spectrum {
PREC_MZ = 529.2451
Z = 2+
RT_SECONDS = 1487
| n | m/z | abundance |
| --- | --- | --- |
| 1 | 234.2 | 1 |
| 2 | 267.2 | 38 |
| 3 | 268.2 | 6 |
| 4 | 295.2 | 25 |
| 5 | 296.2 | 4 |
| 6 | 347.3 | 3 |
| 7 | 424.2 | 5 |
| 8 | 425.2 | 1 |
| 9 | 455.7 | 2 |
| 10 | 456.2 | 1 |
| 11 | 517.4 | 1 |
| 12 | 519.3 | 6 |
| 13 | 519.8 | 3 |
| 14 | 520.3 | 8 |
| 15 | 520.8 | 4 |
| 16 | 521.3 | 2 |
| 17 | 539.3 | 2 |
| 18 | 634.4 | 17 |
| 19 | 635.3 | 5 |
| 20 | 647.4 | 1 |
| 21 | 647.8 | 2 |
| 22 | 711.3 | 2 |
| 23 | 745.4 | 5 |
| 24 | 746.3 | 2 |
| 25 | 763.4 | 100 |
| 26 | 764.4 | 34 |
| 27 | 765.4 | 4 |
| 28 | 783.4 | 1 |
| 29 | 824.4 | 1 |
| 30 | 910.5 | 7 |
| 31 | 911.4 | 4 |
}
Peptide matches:
- FFEDGDLSK (confidence 0.99)
Modified residues: none | Share of listed intensity explained: 89% | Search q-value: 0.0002 | From protein: Elongation factor G (fusA, Q8G5B6) | Protein positions: 240-248 | Taxon: Bifidobacterium longum | Stretches of unproven order: G5-D6
What each peak is:
234.2  y2
267.2  a2
295.2  b2
347.3  y3
424.2  b3
425.2  b3 13C
519.3  y5
520.3  precursor-H2O^2
539.3  b4
634.4  y6
635.3  y6 13C
711.3  b6
745.4  y7-H2O
763.4  y7
764.4  y7 13C
824.4  b7
910.5  y8
911.4  b8

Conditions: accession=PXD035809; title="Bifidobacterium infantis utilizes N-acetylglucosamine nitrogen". Species listed for the study: Bifidobacterium longum subsp. infantis and Bifidobacterium longum subsp. infantis ATCC 15697 = JCM 1222 = DSM 20088. The sample: strain: ATCC 15697 (UMA 272); material: cells; medium: modified MRS with L-cysteine 0.03% only; time: mid-exponential phase. The protein sample was treated with trypsin for digestion. The instrument in this experiment was Orbitrap Fusion. Fragments were measured at unit resolution, so match them within 0.5 m/z.